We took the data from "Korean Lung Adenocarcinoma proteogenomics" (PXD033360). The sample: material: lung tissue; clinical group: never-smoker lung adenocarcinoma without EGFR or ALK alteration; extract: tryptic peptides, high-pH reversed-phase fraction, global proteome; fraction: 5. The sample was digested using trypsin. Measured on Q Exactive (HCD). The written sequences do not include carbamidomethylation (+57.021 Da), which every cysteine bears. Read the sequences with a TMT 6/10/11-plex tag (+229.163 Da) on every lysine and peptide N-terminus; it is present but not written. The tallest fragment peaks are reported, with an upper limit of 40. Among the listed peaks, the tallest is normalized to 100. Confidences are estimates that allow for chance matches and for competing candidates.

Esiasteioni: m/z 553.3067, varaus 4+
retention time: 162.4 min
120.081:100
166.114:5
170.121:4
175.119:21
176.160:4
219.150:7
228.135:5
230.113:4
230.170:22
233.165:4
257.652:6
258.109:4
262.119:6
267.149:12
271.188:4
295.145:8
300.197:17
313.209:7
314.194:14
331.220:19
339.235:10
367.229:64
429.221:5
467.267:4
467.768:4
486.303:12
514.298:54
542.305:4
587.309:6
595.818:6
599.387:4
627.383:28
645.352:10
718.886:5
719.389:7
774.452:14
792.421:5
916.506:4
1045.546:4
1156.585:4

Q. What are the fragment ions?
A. 120.081 F immonium; 367.229 b1; 514.298 b2; 627.383 b3; 230.170 intact tag; 175.119 y1; 331.220 y2; 314.194 b3(2+); 774.452 b4; 267.149 int. FF-CO; 486.303 a2; 339.235 a1; 645.352 y10(2+); 295.145 int. FF; 719.389 y11(2+) isotope; 313.209 y2-H2O; 595.818 y9(2+); 262.119 int. FN; 257.652 b2(2+); 587.309 y9-NH3(2+); 792.421 y12(2+); 429.221 y3-NH3; 718.886 y11(2+); 166.114 y2(2+); 228.135 int. VQ; 258.109 int. QE; 1045.546 y8-NH3; 467.768 y7(2+) isotope; 467.267 y7(2+); 542.305 y4-NH3; 916.506 y7-NH3; 599.387 a3; 230.113 int. QE-CO

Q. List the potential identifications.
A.
1. HFIFFVQEFNLIDRR (99%)